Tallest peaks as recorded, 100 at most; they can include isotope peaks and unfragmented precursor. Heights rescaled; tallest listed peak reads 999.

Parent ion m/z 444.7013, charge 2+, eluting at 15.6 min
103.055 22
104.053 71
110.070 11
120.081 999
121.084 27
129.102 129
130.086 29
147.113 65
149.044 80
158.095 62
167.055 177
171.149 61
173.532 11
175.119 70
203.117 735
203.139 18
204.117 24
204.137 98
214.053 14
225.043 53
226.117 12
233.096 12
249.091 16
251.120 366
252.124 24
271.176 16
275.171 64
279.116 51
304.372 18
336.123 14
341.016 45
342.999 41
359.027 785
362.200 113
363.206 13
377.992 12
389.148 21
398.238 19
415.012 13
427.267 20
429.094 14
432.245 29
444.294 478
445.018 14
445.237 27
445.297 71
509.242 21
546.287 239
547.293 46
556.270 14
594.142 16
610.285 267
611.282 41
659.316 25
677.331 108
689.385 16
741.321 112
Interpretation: FMTM(ox)SAGK, confident, 99%
Intensity explained: 49%
Peak assignments: 120.081 F immonium | 251.120 a2 | 610.285 y6 | 546.287 y6-CH4SO | 129.102 y1-H2O | 362.200 y4 | 741.321 y7 | 677.331 y7-CH4SO | 204.137 y2 | 104.053 M immonium | 147.113 y1 | 275.171 y3 | 279.116 b2 | 547.293 y6-CH4SO M+1 | 130.086 y1-NH3 | 121.084 F immonium M+1 | 445.237 y5-CH4SO | 252.124 a2 M+1 | 509.242 y5 | 249.091 internal TM(ox) | 336.123 internal TM(ox)S | 363.206 y4 M+1 | 233.096 internal MT

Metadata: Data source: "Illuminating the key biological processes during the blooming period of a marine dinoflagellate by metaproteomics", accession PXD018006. Taxonomy: Prorocentrum donghaiense. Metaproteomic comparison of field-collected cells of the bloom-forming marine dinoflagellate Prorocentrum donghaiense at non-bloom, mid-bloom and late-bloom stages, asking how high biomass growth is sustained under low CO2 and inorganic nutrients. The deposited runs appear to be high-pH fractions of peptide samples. The peptides come from proteins digested with trypsin. The instrument in this experiment was Q Exactive HF; ions were fragmented by HCD.